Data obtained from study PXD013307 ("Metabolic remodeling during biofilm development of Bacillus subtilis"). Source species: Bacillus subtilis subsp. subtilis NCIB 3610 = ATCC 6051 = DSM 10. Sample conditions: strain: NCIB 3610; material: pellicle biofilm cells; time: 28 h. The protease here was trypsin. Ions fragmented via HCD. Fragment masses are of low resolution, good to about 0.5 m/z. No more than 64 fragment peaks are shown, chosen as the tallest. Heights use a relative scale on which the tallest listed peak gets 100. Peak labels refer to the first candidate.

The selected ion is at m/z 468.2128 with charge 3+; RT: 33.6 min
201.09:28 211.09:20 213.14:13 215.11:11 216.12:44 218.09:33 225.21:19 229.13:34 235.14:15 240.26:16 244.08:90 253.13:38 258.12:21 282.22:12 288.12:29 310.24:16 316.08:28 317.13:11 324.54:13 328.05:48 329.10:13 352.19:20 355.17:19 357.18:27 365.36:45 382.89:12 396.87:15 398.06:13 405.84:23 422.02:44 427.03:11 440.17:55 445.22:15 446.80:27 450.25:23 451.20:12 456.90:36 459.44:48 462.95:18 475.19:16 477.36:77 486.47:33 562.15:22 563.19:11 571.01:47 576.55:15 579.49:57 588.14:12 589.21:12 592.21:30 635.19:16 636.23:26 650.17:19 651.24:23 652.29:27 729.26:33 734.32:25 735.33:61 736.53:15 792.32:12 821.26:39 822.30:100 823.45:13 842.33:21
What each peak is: y4 at 477.36, y5 at 592.21, y6 at 729.26, y6++ at 365.36, y6+++ at 244.08, y7 at 842.33, y7++ at 422.02, y8++ at 486.47, y9++ at 579.49, y2-NH3 at 258.12, a2 at 218.09
Suggested sequence: NMWEIHDMAQK, 0.99
Modified residues: none
Formula: C60H91N17O18S2
Theoretical neutral mass: 1401.6169 Da
Error: -0.3 ppm
Share of listed intensity explained: 27%
Bond coverage: 6 of 10
Species: Bacillus subtilis
Residues whose order the peaks leave open: N1-M2, M8-K11